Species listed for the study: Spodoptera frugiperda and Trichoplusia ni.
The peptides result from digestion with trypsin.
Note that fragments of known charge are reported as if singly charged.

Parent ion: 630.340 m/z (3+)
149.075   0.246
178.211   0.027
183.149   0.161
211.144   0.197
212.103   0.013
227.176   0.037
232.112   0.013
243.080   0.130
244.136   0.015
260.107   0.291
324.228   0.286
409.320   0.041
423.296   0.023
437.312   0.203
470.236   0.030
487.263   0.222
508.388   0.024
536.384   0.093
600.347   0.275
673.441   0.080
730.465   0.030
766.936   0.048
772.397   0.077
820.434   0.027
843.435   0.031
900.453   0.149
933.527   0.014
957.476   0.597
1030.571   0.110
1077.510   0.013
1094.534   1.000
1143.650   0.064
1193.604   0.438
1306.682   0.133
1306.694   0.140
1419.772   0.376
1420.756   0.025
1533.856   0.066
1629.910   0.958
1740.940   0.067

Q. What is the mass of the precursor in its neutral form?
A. Using (m/z − 1.00728) × 3, the mass is 1887.998 Da.

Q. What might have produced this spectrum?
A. MQPIIIVHGGAGDIPQSR
Confidence: 0.99

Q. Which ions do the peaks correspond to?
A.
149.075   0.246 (?)
178.211   0.027 (?)
183.149   0.161 (PI-CO internal)
211.144   0.197 (PI internal)
212.103   0.013 (?)
227.176   0.037 (II internal)
232.112   0.013 (a2)
243.080   0.130 (b2-NH3)
244.136   0.015 (y4(2+))
260.107   0.291 (b2)
324.228   0.286 (PII internal)
409.320   0.041 (?)
423.296   0.023 (?)
437.312   0.203 (PIII internal)
470.236   0.030 (?)
487.263   0.222 (y4)
508.388   0.024 (?)
536.384   0.093 (PIIIV internal)
600.347   0.275 (y5)
673.441   0.080 (PIIIVH internal)
730.465   0.030 (?)
766.936   0.048 (y15(2+))
772.397   0.077 (y7)
820.434   0.027 (?)
843.435   0.031 (y8)
900.453   0.149 (y9)
933.527   0.014 (?)
957.476   0.597 (y10)
1030.571   0.110 (?)
1077.510   0.013 (y11-NH3)
1094.534   1.000 (y11)
1143.650   0.064 (?)
1193.604   0.438 (y12)
1306.682   0.133 (y13)
1306.694   0.140 (?)
1419.772   0.376 (y14)
1420.756   0.025 (?)
1533.856   0.066 (?)
1629.910   0.958 (y16)
1740.940   0.067 (y17-NH3)